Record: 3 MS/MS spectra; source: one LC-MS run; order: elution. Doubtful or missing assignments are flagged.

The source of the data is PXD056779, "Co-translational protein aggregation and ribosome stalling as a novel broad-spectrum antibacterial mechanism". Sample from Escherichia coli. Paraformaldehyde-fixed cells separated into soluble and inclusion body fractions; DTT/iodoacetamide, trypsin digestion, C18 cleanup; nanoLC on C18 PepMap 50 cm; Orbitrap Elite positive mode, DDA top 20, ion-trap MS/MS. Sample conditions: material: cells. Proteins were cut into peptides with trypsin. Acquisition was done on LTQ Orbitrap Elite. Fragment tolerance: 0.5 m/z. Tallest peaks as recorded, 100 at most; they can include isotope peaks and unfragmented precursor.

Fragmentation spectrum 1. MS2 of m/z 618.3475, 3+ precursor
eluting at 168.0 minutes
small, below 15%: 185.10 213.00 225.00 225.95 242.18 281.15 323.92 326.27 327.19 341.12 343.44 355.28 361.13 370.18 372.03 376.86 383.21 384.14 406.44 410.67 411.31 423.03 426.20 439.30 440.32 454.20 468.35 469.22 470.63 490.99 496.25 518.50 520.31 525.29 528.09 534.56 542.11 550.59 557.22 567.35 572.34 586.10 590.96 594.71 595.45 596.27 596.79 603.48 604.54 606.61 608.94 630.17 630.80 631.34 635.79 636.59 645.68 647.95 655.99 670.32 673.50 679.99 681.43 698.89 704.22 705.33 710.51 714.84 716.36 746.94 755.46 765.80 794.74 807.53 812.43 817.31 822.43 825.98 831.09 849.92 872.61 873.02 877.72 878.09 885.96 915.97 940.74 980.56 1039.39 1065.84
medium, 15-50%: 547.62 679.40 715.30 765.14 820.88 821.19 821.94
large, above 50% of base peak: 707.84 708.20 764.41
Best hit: KVPVMIHRAILGSM[Oxidation]ER
Posterior probability: 75%
Annotated peaks:
707.84 y6
821.19 y7
715.30 y12++
764.41 y13++
213.00 b4++
630.17 b11++
439.30 b12+++

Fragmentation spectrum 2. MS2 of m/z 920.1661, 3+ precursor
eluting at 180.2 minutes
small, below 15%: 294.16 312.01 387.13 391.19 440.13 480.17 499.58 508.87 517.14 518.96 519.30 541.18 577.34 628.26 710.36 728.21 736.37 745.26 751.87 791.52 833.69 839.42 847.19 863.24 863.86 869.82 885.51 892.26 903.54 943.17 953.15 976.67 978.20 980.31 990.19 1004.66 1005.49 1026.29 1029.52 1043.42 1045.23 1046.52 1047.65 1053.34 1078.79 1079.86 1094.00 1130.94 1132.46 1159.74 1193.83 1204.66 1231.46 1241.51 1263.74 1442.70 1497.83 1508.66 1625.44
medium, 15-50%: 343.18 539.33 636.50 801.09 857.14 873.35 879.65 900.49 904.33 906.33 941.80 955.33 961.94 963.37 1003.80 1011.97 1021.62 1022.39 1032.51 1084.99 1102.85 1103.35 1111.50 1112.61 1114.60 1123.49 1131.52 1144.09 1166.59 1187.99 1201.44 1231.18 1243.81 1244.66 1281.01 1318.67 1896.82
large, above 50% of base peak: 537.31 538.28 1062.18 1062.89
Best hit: VVVSLGPQGALGVDSENC[Carbamidomethyl]IQVVPPPVK
Posterior probability: 99%
Modifications: carbamidomethylation on C18
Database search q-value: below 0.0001
Organism: Escherichia coli
Annotated peaks:
343.18 y3
440.13 y4
537.31 y5
636.50 y6
976.67 y9
791.52 y14++
869.82 y16++
961.94 y18++
990.19 y19++
1131.52 y22++
1187.99 y23++
1231.18 y24++
1281.01 y25++
1021.62 b11
1078.79 b12
1508.66 b16
892.26 b18++
1062.18 b21++
1111.50 b22++
519.30 y5-H2O
1102.85 y21++ or b22-H2O++

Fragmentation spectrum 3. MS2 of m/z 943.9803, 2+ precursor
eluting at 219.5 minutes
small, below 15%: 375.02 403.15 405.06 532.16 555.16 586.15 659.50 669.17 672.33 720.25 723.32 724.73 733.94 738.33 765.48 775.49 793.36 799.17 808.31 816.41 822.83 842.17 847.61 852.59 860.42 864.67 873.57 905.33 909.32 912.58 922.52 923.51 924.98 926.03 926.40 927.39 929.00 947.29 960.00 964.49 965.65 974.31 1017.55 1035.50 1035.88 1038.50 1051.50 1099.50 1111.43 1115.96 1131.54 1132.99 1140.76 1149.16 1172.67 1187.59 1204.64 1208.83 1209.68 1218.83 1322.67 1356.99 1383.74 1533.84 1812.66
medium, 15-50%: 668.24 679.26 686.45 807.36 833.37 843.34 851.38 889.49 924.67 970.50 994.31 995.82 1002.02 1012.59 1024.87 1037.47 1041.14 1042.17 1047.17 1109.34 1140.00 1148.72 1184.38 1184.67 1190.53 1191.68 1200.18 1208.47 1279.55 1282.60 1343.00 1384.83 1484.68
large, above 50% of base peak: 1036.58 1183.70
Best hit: AALFTTVM[Oxidation]PFIFNYVH
Posterior probability: 99%
Modifications: oxidation on M8
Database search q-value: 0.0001
Annotated peaks:
532.16 y4
679.26 y5
1036.58 y8
1183.70 y9
1282.60 y10
1383.74 y11
1484.68 y12
816.41 y13++
403.15 b4
851.38 b8
1208.47 b11
775.49 y6-NH3
733.94 y12-H2O++
686.45 b7-H2O
833.37 b8-H2O
1190.53 b11-H2O
1037.47 y8 isotope
1191.68 b11-H2O isotope